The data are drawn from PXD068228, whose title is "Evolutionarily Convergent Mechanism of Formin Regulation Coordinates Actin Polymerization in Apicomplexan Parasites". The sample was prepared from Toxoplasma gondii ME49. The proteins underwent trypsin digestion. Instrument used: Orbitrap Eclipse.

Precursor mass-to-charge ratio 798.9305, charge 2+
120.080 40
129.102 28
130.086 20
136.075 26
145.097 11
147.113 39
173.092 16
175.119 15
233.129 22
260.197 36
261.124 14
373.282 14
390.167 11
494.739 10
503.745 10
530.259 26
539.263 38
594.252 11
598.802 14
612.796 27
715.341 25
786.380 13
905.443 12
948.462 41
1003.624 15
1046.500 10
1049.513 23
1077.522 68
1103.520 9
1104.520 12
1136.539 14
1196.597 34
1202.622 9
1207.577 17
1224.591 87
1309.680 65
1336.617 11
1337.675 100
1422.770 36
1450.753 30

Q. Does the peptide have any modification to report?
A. Modified: yes (carbamidomethylation on C3).

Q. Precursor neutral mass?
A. 1595.846 Da; that is (m/z − 1.00728) times 2.

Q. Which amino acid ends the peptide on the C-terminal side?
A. K = lysine.

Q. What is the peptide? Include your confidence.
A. YNC[+57.0215]RPTITAFLIK
Est. probability: 99%

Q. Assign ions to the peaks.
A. 1337.675 [b11] | 1224.591 [b10] | 1077.522 [b9] | 1309.680 [a11] | 120.080 [imm. F] | 147.113 [y1] | 539.263 [b9++] | 260.197 [y2] | 1422.770 [a12] | 1196.597 [a10] | 1450.753 [b12] | 129.102 [y1-H2O] | 612.796 [b10++] | 530.259 [b9-H2O++] | 136.075 [imm. Y] | 130.086 [y1-NH3] | 1207.577 [b10-NH3] | 173.092 [int TA] | 1003.624 [y9] | 373.282 [y3] | 905.443 [b7] | 145.097 [int TA-CO] | 594.252 [b4] | 503.745 [b8++] | 494.739 [b8-H2O++]
Probable second peptide in the scan: GEEGAVLAGSFGGSAGPYAGAGPEER, 3+, precursor 798.37. Ions: 175.119 [y1] | 715.341 [y7] | 786.380 [y8] | 1046.500 [y10] | 1103.520 [y11]